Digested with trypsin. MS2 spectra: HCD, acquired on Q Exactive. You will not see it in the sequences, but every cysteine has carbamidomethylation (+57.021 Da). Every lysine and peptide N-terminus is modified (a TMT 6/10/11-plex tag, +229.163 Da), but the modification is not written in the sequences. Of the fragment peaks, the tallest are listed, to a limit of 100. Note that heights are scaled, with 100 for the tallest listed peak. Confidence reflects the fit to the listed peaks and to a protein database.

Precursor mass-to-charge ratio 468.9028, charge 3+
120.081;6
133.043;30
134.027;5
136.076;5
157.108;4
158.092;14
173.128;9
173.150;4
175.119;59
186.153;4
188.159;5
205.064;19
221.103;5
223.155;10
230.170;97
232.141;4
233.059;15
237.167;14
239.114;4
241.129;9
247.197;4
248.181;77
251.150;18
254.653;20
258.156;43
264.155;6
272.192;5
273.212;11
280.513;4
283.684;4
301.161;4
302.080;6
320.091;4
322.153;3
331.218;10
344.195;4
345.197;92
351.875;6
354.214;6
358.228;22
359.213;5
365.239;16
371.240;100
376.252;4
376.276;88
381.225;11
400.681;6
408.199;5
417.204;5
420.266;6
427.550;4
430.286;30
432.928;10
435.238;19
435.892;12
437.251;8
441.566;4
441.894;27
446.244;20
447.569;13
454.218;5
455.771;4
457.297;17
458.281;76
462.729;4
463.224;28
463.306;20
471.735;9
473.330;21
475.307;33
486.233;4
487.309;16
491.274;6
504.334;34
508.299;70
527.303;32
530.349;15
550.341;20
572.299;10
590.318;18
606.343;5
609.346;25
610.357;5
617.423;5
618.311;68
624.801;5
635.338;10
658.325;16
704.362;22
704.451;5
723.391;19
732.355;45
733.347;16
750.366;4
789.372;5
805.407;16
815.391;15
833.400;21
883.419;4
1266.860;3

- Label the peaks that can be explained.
  133.043 (imm(C(cam))) | 157.108 (y1-H2O) | 158.092 (y1-NH3) | 175.119 (y1) | 230.170 (tag ion) | 258.156 (y2-CH4SO) | 322.153 (y2) | 345.197 (b1) | 371.240 (y3-CH4SO) | 430.286 (a2) | 435.238 (y3) | 447.569 (p-CH4SO(3+)) | 458.281 (b2) | 463.224 (p-NH3(3+)) | 508.299 (y4-CH4SO) | 572.299 (y4) | 590.318 (a3) | 609.346 (y5-CH4SO) | 618.311 (b3) | 704.362 (a4) | 723.391 (y6-CH4SO) | 732.355 (b4) | 805.407 (a5) | 815.391 (b5-H2O) | 833.400 (b5) | 883.419 (y7-CH4SO)

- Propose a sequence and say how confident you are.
  DLCNTHLM[+15.9949]R
Posterior probability: 99%